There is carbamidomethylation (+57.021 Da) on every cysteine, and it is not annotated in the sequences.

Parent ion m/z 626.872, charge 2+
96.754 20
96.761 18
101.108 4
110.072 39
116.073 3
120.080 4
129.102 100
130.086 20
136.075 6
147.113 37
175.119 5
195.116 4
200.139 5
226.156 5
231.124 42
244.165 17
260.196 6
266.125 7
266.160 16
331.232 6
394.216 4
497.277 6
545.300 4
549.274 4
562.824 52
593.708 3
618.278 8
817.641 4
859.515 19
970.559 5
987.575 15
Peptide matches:
#1 KHQSTVIQALK: 99%
Mods: none
Intensity explained: 70%
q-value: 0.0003
Protein: AP-2 complex subunit alpha (TRIADDRAFT_19420, B3RL03)
Residues whose order the peaks leave open: S4-Q8
Matched peaks: a1+ = 101.108, H immonium = 110.072, y1-H2O+ = 129.102, y1-NH3+ = 130.086, y1+ = 147.113, y2+ = 260.196, internal-HQ = 266.125, b2+ = 266.160, y3+ = 331.232, b3+ = 394.216, b9++ = 497.277, b10-NH3++ = 545.300, y10++ = 562.824, y8+ = 859.515, y9-NH3+ = 970.559, y9+ = 987.575

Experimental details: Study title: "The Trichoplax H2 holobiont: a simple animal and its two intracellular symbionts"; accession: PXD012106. Source organism: Trichoplax sp. H2. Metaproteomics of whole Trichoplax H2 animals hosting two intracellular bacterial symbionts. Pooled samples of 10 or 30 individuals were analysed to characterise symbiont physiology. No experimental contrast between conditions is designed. The sample: material: whole animals. The proteins were cleaved with trypsin. Instrument: Q Exactive; fragmentation: HCD.